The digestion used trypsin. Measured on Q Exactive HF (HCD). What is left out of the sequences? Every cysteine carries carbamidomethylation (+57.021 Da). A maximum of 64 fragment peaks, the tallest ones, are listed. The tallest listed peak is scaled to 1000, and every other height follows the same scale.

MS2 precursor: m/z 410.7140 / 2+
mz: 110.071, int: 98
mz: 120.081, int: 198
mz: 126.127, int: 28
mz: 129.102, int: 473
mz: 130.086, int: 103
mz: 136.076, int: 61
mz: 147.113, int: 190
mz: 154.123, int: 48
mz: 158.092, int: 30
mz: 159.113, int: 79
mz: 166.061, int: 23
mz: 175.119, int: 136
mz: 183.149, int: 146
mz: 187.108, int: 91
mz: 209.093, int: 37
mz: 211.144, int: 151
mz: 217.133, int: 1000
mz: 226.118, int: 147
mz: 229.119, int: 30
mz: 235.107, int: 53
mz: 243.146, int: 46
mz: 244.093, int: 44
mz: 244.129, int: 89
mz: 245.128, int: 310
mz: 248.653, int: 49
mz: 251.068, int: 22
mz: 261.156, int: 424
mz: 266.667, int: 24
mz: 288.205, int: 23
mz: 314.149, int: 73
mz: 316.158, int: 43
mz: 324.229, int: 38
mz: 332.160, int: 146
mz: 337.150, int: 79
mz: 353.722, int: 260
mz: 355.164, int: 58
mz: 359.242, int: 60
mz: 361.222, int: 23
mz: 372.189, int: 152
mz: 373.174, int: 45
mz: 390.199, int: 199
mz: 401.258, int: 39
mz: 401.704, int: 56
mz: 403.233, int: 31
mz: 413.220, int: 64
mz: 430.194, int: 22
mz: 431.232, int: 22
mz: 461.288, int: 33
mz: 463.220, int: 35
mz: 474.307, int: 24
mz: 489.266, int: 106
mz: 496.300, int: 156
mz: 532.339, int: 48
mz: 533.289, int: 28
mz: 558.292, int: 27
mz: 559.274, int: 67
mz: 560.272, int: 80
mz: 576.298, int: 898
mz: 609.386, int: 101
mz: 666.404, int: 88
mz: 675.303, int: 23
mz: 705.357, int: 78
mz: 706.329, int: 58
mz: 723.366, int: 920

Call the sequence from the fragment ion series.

For the precursor at m/z 410.7140 in charge state 2+, the neutral mass is 819.413 Da.

Beginning at water plus a proton (19.018), read the y ions from the C-terminus:
y1 147.113: +128.095 = K
y2 261.156: +114.043 = N
y3 390.199: +129.043 = E
y4 489.266: +99.067 = V
y5 576.298: +87.032 = S
y6 723.366: +147.068 = F
Last y ion to whole peptide (MH+): 97.05 = P

b series, read from the N-terminus, starting from a proton (1.007):
b2 245.128: +244.121 = a gap that fits F + P, or L/I + M (order open)
b3 332.160: +87.032 = S
b4 431.232: +99.072 = V
b5 560.272: +129.040 = E
The whole peptide (MH+ - H2O) lies 242.14 above the last b ion, matching a gap that fits E + L/I, or K + N (order open)

The spectrum is assigned to PFSVENK, calculated mass 819.413 Da.

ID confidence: 0.99
Ions assigned:
- immonium F, 120.081
- y1-H2O+, 129.102
- y1-NH3+, 130.086
- y1+, 147.113
- internal SV-CO, 159.113
- internal SV, 187.108
- a2+, 217.133
- internal VE, 229.119
- internal FS, 235.107
- y2-H2O+, 243.146
- internal EN, 244.093
- y2-NH3+, 244.129
- b2+, 245.128
- y2+, 261.156
- b3-H2O+, 314.149
- b3+, 332.160
- y3-H2O+, 372.189
- y3-NH3+, 373.174
- y3+, 390.199
- prec-H2O++, 401.704
- a4+, 403.233
- b4-H2O+, 413.220
- internal SVEN, 430.194
- b4+, 431.232
- internal FSVE, 463.220
- y4+, 489.266
- y5-H2O+, 558.292
- y5-NH3+, 559.274
- b5+, 560.272
- y5+, 576.298
- y6-H2O+, 705.357
- y6+, 723.366